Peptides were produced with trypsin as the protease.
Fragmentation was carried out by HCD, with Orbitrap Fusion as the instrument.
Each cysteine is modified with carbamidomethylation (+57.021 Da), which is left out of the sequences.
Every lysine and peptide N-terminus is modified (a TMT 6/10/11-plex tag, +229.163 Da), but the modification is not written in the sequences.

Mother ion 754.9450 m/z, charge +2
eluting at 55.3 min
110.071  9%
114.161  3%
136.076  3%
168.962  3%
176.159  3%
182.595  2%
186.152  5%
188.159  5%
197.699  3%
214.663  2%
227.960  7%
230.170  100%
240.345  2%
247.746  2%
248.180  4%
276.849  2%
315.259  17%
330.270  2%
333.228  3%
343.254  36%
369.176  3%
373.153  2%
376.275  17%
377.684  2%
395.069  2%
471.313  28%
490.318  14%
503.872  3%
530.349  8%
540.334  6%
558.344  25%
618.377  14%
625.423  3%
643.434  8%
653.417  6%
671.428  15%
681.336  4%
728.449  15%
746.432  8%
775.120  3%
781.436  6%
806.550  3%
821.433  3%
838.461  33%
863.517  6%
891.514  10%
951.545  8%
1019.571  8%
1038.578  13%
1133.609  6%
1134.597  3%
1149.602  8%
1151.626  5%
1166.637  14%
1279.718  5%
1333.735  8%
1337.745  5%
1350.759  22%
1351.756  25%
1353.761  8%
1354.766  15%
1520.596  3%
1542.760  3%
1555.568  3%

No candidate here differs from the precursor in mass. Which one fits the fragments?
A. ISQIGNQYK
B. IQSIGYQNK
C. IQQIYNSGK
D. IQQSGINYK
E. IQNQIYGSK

Option B: IQSIGYQNK.

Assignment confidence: confident
Fragment assignments: 136.076 -> Y immonium; 230.170 -> cleaved tag; 315.259 -> a1; 343.254 -> b1; 376.275 -> y1; 471.313 -> b2; 490.318 -> y2; 530.349 -> a3; 540.334 -> b3-H2O; 558.344 -> b3; 618.377 -> y3; 643.434 -> a4; 653.417 -> b4-H2O; 671.428 -> b4; 728.449 -> b5; 746.432 -> p-NH3²⁺; 781.436 -> y4; 821.433 -> y5-NH3; 838.461 -> y5; 863.517 -> a6; 891.514 -> b6; 951.545 -> y6; 1019.571 -> b7; 1038.578 -> y7; 1133.609 -> b8; 1149.602 -> y8-NH3; 1166.637 -> y8